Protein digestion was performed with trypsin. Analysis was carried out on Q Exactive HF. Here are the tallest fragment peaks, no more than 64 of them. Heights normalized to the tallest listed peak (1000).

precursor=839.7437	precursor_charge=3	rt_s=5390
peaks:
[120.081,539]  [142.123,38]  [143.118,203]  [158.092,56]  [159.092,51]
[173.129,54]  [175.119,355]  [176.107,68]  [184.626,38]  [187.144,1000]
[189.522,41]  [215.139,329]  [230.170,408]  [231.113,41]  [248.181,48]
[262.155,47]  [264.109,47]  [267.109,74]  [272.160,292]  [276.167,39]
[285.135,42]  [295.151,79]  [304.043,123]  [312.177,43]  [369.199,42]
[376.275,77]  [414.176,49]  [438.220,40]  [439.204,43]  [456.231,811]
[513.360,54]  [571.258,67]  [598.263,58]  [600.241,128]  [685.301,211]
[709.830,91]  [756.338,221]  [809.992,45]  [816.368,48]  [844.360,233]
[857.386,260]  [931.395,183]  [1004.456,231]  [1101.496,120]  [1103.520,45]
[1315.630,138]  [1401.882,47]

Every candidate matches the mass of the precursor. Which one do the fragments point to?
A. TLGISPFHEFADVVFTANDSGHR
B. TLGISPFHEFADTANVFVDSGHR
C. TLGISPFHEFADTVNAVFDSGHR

TLGISPFHEFADVVFTANDSGHR, choice A.

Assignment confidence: 0.99
Fragment assignments: 187.144 is a2; 456.231 is y4; 120.081 is Imm-F; 175.119 is y1; 215.139 is b2; 272.160 is b3; 857.386 is y8; 1004.456 is y9; 756.338 is y7; 685.301 is y6; 1315.630 is b12; 295.151 is y2-NH3; 267.109 is int. HE; 571.258 is y5; 158.092 is y1-NH3; 414.176 is int. FHE; 1103.520 is y10; 312.177 is y2; 439.204 is y4-NH3; 285.135 is int. FH; 369.199 is y3; 438.220 is y4-H2O